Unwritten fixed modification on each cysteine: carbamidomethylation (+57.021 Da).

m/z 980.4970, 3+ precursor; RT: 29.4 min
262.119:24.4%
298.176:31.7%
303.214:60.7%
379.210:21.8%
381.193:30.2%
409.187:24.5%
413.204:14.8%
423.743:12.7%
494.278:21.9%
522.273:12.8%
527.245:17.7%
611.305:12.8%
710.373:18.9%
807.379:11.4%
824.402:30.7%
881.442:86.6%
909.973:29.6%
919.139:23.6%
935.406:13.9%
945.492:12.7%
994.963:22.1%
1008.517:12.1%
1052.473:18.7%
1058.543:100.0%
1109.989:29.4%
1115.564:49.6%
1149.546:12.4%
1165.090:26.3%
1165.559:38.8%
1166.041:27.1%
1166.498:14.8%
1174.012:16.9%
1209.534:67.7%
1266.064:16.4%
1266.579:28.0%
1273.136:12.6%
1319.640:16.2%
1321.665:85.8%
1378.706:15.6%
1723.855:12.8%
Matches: {"SPLPSEVNPEAPSGLDQLFDKATQDKR": "good"}
Formula: C127H203N35O45 | Calculated mass: 2938.4672 Da | Precursor error: +0.7 ppm | Share of listed intensity explained: 53% | Bonds covered: 10 of 26 | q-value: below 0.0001 | Protein match: Serine-threonine protein kinase (MXAN_1088, Q1DDC5) | Residues: 452-478 | Species: Myxococcus xanthus | Measured neutral mass: 2938.469 Da | Order not shown by the fragments: S1-P2, S5-E6, P9-E10, P12-D20, K21-D25, K26-R27
Peak annotations:
- 1058.543: y19^2+
- 881.442: y24^3+
- 1321.665: y24^2+
- 303.214: y2
- 1115.564: y20^2+
- 298.176: b3
- 909.973: y16^2+
- 1165.090: y21^2+
- 919.139: y25^3+
- 710.373: b7
- 527.245: int(PSEVN)
- 413.204: int(PSEV)
- 611.305: b6
- 423.743: y7^2+
- 945.492: y17^2+
- 1273.136: y23^2+
- 807.379: b8-NH3
Further peaks fit a co-eluting peptide: GFGFIAQDDGGADVFCHHTAIQTDGFR (3+, m/z 980.44): b3 262.119, y3 379.210, b4 409.187, b5 522.273, y9 1008.517

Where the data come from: Taxon: Myxococcus xanthus DK 1622. Conditions of this sample: strain: DK1622 background; material: cells. Digestion of the proteins employed trypsin. Spectra were acquired by HCD fragmentation; the instrument was Orbitrap Exploris 480.